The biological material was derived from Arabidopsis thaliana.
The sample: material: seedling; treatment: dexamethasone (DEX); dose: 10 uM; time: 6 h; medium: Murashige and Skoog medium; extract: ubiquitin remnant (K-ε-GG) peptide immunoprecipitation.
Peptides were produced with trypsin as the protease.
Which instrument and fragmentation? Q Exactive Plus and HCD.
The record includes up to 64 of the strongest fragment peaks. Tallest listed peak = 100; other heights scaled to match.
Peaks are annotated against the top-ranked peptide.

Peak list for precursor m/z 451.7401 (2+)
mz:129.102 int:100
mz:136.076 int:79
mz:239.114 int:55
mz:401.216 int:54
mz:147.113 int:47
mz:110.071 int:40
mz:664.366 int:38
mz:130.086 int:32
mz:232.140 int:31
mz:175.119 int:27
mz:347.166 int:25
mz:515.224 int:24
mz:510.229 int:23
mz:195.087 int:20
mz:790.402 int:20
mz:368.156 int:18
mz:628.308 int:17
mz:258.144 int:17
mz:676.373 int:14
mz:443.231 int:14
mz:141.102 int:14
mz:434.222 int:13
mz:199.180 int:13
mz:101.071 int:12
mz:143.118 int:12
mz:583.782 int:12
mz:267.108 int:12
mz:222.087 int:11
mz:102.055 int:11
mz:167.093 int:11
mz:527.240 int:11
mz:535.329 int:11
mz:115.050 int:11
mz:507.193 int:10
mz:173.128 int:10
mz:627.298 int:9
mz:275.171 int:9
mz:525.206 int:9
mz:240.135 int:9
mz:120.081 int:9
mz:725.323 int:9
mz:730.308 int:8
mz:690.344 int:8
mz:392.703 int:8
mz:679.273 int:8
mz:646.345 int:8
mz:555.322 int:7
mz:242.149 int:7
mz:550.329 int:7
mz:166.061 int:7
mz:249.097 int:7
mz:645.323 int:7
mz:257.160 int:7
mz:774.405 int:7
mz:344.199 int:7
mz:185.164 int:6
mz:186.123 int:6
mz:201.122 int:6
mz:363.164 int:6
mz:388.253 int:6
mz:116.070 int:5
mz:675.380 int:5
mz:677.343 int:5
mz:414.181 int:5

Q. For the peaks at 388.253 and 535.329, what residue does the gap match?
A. The residue mass of phenylalanine (F) is 147.068, which matches the gap of 147.076.

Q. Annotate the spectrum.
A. 147.11 (y1+ +K), 275.17 (y2+ +Q), 388.25 (y3+ +L), 535.33 (y4+ +F), 664.37 (y5+ +E), 401.22 (y6++ +H), 239.11 (b2+ +TH), 368.16 (b3+ +E), 515.22 (b4+ +F), 628.31 (b5+ +L), 129.10 (y1-H2O+), 130.09 (y1-NH3+), 257.16 (y2-H2O+), 258.14 (y2-NH3+), 392.70 (y6-NH3++), 443.23 (precursor-NH3++), 101.07 (imm Q), 102.06 (imm E), 110.07 (imm H), 120.08 (imm F)

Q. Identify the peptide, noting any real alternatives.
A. THEFLQK 0.99

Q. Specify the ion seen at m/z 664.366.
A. Ion: y5+. m/z: 664.366. Corresponds to the last 5 residues (EFLQK), charge 1+.

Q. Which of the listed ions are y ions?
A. y1, y2, y3, y4, y5 and y6.